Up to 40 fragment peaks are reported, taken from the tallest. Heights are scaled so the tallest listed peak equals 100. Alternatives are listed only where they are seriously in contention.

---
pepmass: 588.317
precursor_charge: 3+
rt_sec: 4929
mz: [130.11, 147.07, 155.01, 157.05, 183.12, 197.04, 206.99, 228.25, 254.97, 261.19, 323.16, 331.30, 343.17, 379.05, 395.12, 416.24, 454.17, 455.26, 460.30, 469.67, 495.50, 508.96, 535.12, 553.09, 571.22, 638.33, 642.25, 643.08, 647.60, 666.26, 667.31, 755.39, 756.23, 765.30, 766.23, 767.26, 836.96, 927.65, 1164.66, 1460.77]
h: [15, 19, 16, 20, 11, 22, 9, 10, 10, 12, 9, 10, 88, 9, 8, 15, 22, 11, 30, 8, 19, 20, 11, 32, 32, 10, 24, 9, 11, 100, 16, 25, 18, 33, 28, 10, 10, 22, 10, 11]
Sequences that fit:
1. HNADDLVATALAVEPVK	99%
Modifications: none; Theoretical neutral mass: 1761.9261 Da; Explained intensity: 59%; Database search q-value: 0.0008; Precursor neutral mass: 1761.929 Da; Residues whose order the peaks leave open: H1-A3, A8-T9, V13-E14, P15-V16
Fragment annotation:
666.26 → b6
343.17 → y3
765.30 → b7
553.09 → b5
571.22 → y5
460.30 → b9-H2O^2
755.39 → y7
642.25 → y6
454.17 → y4-H2O
147.07 → y1
667.31 → b6+i
130.11 → y1-NH3
535.12 → b5-H2O
643.08 → y6+i
323.16 → b3
469.67 → b9^2

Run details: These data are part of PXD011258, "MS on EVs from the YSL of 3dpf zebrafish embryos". Organism of origin: Danio rerio. The study characterises extracellular vesicles (exosomes) in zebrafish using CD63-pHluorin as a marker. EVs from cultured zebrafish fibroblasts were profiled first. Then EVs from dissociated 3 dpf embryos expressing CD63-pHluorin in the yolk syncytial layer were enriched by GFP-trap and compared with a background pull-down from non-expressing control embryos. Digestion protease: trypsin. For these measurements the instrument was LTQ Orbitrap and fragmentation was done by HCD. The fragment scans are low resolution (about ±0.5 m/z).